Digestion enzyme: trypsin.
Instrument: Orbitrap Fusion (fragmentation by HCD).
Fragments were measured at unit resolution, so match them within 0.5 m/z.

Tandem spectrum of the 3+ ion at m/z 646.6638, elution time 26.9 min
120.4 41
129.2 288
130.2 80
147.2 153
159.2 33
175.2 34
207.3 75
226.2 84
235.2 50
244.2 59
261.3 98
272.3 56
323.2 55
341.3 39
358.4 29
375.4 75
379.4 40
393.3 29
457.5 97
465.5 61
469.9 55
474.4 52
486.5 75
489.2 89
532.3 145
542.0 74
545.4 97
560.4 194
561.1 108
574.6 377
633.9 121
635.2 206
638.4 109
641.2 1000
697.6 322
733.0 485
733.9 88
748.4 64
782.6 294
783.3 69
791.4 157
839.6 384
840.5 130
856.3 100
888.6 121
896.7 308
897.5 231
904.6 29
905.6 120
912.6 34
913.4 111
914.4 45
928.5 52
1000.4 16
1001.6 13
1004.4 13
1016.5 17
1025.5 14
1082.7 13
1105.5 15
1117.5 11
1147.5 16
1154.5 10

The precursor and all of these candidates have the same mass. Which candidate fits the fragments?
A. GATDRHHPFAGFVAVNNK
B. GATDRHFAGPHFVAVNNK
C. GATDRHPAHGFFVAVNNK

Which one? B, GATDRHFAGPHFVAVNNK. In terms of matched b and y ions, the counts are 16 for A, 24 for B and 18 for C.

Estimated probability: 99%
Annotated peaks:
| m/z | ion |
|---|---|
| 129.2 | b_2 or y_1-H2O |
| 147.2 | y_1 |
| 244.2 | y_2-NH3 |
| 261.3 | y_2 |
| 358.4 | y_3-NH3 |
| 375.4 | y_3 |
| 393.3 | b_7++ |
| 457.5 | b_9++ |
| 474.4 | y_4 |
| 489.2 | b_14+++ |
| 532.3 | y_14+++ |
| 542.0 | y_10++ |
| 545.4 | y_5 |
| 560.4 | b_16+++ |
| 574.6 | b_11++ |
| 638.4 | b_6 |
| 697.6 | b_13++ |
| 733.0 | b_14++ |
| 782.6 | b_15++ |
| 791.4 | y_7 |
| 839.6 | b_16++ |
| 856.3 | b_8 |
| 896.7 | b_17++ |
| 905.6 | y_16++ |
| 913.4 | b_9 |
| 914.4 | b_9 isotope |
| 928.5 | y_8 |
| 1025.5 | y_9 |
| 1082.7 | y_10 |